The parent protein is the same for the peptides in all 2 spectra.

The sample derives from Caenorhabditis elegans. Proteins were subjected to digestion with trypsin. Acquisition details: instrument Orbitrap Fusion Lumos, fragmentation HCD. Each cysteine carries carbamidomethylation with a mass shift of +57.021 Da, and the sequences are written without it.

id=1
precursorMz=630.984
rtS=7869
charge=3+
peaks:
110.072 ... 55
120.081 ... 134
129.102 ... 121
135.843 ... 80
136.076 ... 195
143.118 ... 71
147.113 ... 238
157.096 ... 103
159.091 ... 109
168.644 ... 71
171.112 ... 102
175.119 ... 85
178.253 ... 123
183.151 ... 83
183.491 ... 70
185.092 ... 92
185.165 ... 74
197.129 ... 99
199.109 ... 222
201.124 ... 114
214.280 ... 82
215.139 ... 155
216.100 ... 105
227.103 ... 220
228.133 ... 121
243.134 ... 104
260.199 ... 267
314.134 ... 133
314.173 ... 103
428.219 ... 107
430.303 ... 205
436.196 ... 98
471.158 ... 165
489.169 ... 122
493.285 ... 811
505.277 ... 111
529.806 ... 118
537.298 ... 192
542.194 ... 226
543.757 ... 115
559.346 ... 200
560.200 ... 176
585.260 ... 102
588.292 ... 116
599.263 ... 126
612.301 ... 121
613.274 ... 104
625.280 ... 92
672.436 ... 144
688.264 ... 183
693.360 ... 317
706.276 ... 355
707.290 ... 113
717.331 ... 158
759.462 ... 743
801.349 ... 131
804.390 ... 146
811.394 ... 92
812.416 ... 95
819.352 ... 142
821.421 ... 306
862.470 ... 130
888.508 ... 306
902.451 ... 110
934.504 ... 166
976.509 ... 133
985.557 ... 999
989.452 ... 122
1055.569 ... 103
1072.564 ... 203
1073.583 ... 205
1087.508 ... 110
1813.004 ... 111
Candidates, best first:
1. EEM[Oxidation]TAAGLSPESIEGILK | 99%
Labelled peaks:
129.102  y1-H2O
143.118  internal-GL-CO
147.113  y1
157.096  internal-SP-CO
171.112  internal-GL
185.092  internal-SP
199.109  internal-PE-CO
201.124  internal-LS
215.139  internal-IE-CO
227.103  internal-PE
243.134  internal-IE
260.199  y2
314.134  internal-SPE
430.303  y4
489.169  b4-H2O
493.285  y9²⁺
559.346  y5
560.200  b5-H2O
672.436  y6
688.264  b7-H2O
706.276  b7
759.462  y7
801.349  b8-H2O
819.352  b8
888.508  y8
985.557  y9
1055.569  y10-NH3

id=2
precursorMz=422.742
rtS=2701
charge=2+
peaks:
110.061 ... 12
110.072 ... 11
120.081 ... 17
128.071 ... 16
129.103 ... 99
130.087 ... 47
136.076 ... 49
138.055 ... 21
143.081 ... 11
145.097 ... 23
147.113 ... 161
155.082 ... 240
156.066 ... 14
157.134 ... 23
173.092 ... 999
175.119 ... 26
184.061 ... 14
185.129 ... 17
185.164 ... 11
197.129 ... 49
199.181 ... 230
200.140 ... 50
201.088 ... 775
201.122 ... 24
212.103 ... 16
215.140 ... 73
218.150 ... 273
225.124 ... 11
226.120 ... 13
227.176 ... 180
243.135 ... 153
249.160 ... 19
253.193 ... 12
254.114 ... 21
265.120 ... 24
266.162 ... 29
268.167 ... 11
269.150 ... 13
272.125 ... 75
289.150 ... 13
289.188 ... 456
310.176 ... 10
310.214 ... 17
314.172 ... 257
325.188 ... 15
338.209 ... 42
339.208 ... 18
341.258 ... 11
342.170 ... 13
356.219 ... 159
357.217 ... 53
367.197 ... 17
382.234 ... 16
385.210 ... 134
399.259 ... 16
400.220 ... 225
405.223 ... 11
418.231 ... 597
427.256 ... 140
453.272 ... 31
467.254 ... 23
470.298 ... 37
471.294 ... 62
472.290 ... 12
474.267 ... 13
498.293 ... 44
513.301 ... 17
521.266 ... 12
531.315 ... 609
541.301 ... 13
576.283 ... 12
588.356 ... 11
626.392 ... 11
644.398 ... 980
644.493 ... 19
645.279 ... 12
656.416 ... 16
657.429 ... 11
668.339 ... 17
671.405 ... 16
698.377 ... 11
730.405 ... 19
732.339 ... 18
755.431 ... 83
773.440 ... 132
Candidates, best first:
1. AELIEAAK | 99%
Labelled peaks:
129.103  y1-H2O
130.087  y1-NH3
143.081  internal-AA
147.113  y1
173.092  a2
199.181  internal-LI-CO
200.140  y2-H2O
201.088  b2
201.122  y2-NH3
215.140  internal-EL-CO
218.150  y2
225.124  internal-EL-H2O
227.176  internal-LI
243.135  internal-EL
254.114  internal-EAA-H2O
266.162  y5²⁺
272.125  internal-EAA
289.188  y3
314.172  b3
338.209  internal-ELI-H2O
356.219  internal-ELI
385.210  internal-IEAA
399.259  a4
400.220  y4-H2O
418.231  y4
427.256  b4
513.301  y5-H2O
531.315  y5
626.392  y6-H2O
644.398  y6
698.377  b7
755.431  y7-H2O
773.440  y7

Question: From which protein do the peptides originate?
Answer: DAF-16/FOXO Controlled, germline Tumor affecting (dct-16, Q9XX57).

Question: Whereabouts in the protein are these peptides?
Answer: EEMTAAGLSPESIEGILK (10-27), AELIEAAK (81-88).

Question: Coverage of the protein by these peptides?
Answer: Sequence coverage: 26/90 residues, 29%.